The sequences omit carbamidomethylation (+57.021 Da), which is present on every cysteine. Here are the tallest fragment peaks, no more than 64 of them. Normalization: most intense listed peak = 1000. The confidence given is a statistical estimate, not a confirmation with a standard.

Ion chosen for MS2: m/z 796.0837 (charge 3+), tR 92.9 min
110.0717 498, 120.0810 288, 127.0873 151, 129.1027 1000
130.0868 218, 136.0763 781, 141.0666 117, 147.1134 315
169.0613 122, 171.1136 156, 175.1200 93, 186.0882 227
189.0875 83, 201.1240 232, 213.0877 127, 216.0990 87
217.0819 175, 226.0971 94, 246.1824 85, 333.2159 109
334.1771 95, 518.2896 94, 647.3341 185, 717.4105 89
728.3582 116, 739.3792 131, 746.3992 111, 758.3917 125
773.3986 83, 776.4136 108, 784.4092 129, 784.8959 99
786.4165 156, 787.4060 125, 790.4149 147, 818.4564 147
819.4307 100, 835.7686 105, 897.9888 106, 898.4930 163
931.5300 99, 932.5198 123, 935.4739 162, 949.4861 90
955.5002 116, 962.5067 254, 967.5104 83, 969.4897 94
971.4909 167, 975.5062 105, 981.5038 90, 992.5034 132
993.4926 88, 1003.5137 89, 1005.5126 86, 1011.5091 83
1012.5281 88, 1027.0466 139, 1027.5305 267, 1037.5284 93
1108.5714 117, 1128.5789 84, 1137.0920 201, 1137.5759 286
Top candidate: LGYEEMLRKGYDLTAEAISVK
Estimated confidence: 0.99
Modified residues: none; Chemical formula: C106H172N26O34S; Calculated mass: 2385.2250 Da; Precursor mass error: +1.8 ppm; Share of listed intensity explained: 51%; Backbone bonds with an ion: 13 of 20; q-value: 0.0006; From protein: Nebulin isoform X1 (NEB, A0ABM5F1Q5); Taxon: Pogona vitticeps; Measured neutral mass: 2385.229 Da
Peaks accounted for: [(129.1027, "y1-H2O"), (130.0868, "y1-NH3"), (136.0763, "imm Y"), (147.1134, "y1"), (171.1136, "b2"), (246.1824, "y2"), (333.2159, "y3"), (334.1771, "b3"), (717.4105, "y7"), (728.3582, "b12++"), (739.3792, "y19+++"), (758.3917, "y20+++"), (784.8959, "b13++"), (790.4149, "prec-NH3+++"), (818.4564, "y8"), (897.9888, "y16++"), (898.4930, "y16++ 13C"), (931.5300, "y9"), (935.4739, "b16++"), (962.5067, "y17++"), (992.5034, "b8"), (1027.0466, "y18++"), (1027.5305, "b18++"), (1108.5714, "y19++"), (1128.5789, "y20-NH3++"), (1137.0920, "y20++")]

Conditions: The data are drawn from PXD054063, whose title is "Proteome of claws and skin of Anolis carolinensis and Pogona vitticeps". The study's record names Anolis carolinensis and Pogona vitticeps. Experimental condition: material: back skin. Enzyme: trypsin. Instrument: Orbitrap Exploris 480 (fragmentation by HCD).